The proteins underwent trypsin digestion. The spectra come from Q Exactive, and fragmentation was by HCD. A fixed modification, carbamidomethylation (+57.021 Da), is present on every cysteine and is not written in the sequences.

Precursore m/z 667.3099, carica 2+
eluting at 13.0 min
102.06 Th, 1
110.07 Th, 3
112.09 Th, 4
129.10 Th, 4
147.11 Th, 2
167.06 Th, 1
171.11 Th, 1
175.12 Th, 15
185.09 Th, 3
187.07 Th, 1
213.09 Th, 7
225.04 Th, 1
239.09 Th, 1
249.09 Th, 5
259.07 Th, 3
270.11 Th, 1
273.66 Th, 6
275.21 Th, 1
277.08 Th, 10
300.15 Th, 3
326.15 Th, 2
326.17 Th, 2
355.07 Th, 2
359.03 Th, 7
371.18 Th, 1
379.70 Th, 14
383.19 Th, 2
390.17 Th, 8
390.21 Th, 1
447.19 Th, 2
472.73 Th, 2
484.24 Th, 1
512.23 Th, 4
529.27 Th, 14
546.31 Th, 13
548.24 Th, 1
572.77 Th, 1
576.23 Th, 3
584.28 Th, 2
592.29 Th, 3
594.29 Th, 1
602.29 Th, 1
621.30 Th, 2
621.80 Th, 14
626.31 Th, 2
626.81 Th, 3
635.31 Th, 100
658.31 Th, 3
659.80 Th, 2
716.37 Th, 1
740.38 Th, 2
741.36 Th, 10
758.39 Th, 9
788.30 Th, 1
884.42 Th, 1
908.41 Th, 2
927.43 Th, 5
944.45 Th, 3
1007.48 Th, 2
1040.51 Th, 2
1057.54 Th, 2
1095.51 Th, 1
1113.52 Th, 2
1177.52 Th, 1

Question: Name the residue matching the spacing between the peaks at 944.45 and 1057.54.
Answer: The match is leucine or isoleucine (L/I): gap 113.09, residue mass 113.08.

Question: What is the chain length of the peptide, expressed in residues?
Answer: Length: 12 residues.

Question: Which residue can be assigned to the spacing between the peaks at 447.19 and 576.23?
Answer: The step is 129.04; glutamate (E) has residue mass 129.04 and matches it.

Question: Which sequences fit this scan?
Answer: M(+15.99)ELGEPDASGRR
Confidence in the match: confident

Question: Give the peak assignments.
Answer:
y1 +R	175.12
y5	546.31
y7 +PD	758.39
y7^2	379.70
y9 +GE	944.45
y9^2	472.73
y10 +L	1057.54
y10^2	529.27
b2 +M(+15.99)E	277.08
b3 +L	390.17
b4 +G	447.19
b5 +E	576.23
y7-H2O	740.38
y7-NH3	741.36
y7-NH3^2	371.18
y9-NH3	927.43
y10-NH3	1040.51
b2-CH4SO	213.09
b2-H2O	259.07
b3-CH4SO	326.17
b4-CH4SO	383.19
b5-CH4SO	512.23
b11-CH4SO	1095.51
a2	249.09
a5	548.24
parent-CH4SO^2	635.31
parent-H2O^2	658.31
int. ELG	300.15
int. PDASGR	584.28
imm. E	102.06
imm. R-NH3	112.09